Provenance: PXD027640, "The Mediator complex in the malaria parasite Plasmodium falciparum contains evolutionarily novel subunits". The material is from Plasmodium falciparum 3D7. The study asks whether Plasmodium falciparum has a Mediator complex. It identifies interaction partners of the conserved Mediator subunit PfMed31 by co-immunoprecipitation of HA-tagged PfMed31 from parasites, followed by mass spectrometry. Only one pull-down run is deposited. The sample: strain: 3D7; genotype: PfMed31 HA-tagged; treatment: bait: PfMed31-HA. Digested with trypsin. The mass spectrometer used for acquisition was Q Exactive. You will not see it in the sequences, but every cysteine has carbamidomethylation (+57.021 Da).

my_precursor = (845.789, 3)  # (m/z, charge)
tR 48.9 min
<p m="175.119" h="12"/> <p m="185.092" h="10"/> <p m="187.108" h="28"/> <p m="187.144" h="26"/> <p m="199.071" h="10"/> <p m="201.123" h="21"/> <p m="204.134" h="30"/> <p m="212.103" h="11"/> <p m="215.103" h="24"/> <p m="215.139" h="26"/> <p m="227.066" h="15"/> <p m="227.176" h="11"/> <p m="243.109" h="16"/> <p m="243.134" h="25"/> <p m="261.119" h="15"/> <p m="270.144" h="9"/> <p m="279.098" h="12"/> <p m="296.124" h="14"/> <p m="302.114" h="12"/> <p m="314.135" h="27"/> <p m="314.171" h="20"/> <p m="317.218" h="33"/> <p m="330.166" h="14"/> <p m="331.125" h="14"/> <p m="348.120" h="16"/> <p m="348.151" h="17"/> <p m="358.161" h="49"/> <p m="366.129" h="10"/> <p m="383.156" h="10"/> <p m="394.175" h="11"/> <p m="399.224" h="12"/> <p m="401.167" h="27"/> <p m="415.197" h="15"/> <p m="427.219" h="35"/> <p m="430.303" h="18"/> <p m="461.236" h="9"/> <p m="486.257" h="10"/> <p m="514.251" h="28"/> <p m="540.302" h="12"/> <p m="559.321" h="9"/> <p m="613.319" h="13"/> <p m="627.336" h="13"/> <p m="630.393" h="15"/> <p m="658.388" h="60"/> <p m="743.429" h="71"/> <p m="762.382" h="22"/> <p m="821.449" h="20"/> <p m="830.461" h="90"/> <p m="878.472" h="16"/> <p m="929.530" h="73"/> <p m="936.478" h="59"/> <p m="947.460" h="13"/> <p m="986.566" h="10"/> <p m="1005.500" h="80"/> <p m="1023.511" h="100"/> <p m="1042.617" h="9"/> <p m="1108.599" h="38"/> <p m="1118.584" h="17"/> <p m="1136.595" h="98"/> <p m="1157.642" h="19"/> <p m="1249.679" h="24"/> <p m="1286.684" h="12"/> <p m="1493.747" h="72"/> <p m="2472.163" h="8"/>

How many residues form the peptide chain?
23 residues long.

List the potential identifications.
RTLTSVYDSILEDIVSPSEIIGK, near certain

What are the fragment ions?
y2 at 204.134 | y3 at 317.218 | y4 at 430.303 | y7 at 743.429 | y8 at 830.461 | y9 at 929.530 | y10 at 1042.617 | y11 at 1157.642 | y12 at 1286.684 | b5 at 559.321 | b6 at 658.388 | b7 at 821.449 | b8 at 936.478 | b9 at 1023.511 | b10 at 1136.595 | b11 at 1249.679 | b13 at 1493.747 | y2-NH3 at 187.108 | b9-H2O at 1005.500 | b10-H2O at 1118.584 | a6 at 630.393 | a10 at 1108.599 | SP internal at 185.092 | TL-CO internal at 187.144 | SI internal at 201.123 | TL internal at 215.139 | IL internal at 227.176 | LE internal at 243.134 | YD internal at 279.098 | PSE-H2O internal at 296.124 | PSE internal at 314.135 | SEI internal at 330.166 | YDS-H2O internal at 348.120 | LED internal at 358.161 | YDS internal at 366.129 | SPSE internal at 401.167 | PSEI internal at 427.219 | PSEII internal at 540.302

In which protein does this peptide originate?
40S ribosomal protein S7 (PF3D7_1302800, Q8IET7), residues 117 to 139.

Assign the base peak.
That peak, m/z 1023.511, is b9: the first 9 residues (RTLTSVYDS), charge 1+.

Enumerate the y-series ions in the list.
y2, y3, y4, y7, y8, y9, y10, y11 and y12.

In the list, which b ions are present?
b5, b6, b7, b8, b9, b10, b11 and b13.